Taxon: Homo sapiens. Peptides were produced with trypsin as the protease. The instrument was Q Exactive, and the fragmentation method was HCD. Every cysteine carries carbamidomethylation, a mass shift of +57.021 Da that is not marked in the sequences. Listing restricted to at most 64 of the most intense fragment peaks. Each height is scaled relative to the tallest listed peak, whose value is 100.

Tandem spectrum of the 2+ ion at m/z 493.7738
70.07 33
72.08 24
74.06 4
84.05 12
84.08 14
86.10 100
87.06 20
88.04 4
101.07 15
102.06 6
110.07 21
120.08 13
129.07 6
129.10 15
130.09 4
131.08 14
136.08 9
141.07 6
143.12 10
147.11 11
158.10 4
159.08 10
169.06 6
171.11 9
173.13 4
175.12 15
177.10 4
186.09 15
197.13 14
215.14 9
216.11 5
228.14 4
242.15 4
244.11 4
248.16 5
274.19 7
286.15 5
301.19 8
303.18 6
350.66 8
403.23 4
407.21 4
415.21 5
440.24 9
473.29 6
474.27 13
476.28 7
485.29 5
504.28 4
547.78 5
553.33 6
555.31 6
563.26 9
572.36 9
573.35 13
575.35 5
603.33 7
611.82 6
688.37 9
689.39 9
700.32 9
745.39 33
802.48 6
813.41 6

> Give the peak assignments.
175.12 is y1 +R; 274.19 is y2 +V; 474.27 is y4 +AE; 573.35 is y5 +V; 688.37 is y6 +D; 745.39 is y7 +G; 129.07 is b2 +AG; 242.15 is b3 +L; 158.10 is y1-NH3; 101.07 is a2; 228.14 is int. GLG; 72.08 is immonium V; 84.05 is immonium E-H2O; 86.10 is immonium L/I; 88.04 is immonium D; 102.06 is immonium E

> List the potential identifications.
1) AGLGDVAEVR 99%

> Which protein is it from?
Glycogen phosphorylase, brain form (PYGB, P11216), residues 20 to 29.

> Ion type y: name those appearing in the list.
y1, y2, y4, y5, y6 and y7.

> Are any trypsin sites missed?
Count: 0.

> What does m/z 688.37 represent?
The ion y6 accounts for m/z 688.37: the last 6 residues (DVAEVR), charge 1+.